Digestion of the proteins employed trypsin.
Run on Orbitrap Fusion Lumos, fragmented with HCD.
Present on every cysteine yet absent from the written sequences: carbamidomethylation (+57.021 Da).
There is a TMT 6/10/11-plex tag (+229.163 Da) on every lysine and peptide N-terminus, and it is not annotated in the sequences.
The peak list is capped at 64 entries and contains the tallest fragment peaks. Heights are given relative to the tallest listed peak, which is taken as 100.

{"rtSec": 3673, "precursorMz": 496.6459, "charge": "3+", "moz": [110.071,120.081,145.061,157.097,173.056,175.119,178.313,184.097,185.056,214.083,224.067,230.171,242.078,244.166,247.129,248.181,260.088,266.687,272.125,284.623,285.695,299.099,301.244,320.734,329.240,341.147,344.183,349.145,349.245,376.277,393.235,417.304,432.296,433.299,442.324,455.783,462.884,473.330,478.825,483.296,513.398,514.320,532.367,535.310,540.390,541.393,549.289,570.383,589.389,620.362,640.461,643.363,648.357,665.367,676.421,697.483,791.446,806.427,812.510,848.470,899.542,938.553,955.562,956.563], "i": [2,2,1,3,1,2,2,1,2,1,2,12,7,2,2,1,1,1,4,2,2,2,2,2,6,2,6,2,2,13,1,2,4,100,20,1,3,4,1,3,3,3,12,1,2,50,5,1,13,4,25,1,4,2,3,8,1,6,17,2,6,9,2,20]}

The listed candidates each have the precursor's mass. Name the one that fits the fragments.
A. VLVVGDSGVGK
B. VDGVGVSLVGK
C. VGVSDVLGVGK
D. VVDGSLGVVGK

Option A. b and y ions matched to peaks: 16 for A, 6 for B, 8 for C and 6 for D.

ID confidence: confident
Peak labels:
433.299 y2
541.393 b3
640.461 b4
442.324 b2
956.563 b8
812.510 b6
376.277 y1
589.389 y4
532.367 y3
230.171 intact tag
938.553 b8-H2O
697.483 b5
242.078 GDS-H2O internal
899.542 b7
329.240 b1
272.125 VGD internal
676.421 y5
513.398 a3
157.097 VG internal
301.244 a1
848.470 y7
266.687 y3++
260.088 GDS internal
145.061 SG internal
173.056 GD internal
791.446 y6